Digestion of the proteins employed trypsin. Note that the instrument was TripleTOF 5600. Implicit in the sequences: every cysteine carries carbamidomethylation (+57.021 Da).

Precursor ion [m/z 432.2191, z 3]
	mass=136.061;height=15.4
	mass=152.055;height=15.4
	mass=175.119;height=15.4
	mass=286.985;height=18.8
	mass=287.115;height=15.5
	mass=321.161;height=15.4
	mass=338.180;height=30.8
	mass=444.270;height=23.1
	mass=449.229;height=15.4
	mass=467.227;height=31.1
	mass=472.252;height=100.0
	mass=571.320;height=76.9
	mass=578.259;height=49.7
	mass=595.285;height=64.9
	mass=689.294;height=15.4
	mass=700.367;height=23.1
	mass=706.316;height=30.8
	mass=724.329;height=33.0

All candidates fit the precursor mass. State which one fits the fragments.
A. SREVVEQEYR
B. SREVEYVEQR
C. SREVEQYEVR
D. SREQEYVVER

Answer A: SREVVEQEYR.

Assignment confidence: very high
Fragment annotation: 175.119 = y1; 321.161 = y2-NH3; 338.180 = y2; 467.227 = y3; 472.252 = b4; 571.320 = b5; 578.259 = y4-NH3; 595.285 = y4; 700.367 = b6; 706.316 = y5-H2O; 724.329 = y5